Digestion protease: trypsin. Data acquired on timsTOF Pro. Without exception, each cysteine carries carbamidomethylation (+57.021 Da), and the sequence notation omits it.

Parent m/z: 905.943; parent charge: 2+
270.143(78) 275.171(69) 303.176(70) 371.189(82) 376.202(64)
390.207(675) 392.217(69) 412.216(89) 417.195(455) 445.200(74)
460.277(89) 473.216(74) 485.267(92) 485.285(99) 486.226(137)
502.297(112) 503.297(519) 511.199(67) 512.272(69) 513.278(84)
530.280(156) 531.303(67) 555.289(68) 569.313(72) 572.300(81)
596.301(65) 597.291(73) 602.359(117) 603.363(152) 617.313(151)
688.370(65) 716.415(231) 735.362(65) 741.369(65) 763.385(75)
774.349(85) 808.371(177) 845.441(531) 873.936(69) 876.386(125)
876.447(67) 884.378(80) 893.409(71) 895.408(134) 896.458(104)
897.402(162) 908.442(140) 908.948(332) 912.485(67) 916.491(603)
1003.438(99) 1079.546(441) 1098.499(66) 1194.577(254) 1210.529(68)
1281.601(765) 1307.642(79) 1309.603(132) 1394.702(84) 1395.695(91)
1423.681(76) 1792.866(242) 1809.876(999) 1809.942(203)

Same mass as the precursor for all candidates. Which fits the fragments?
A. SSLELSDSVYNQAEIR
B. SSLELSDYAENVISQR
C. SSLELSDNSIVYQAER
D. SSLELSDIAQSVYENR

Best fit: B

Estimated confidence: 99%
Matched peaks: 303.18 [y2]; 390.21 [y3]; 503.30 [y4]; 602.36 [y5]; 716.42 [y6]; 845.44 [y7]; 916.49 [y8]; 1079.55 [y9]; 1194.58 [y10]; 1281.60 [y11]; 1394.70 [y12]; 417.20 [b4]; 530.28 [b5]; 617.31 [b6]; 895.41 [b8]; 485.29 [y4-18]; 270.14 [b3-18]; 512.27 [b5-18]; 1395.70 [y12 13C]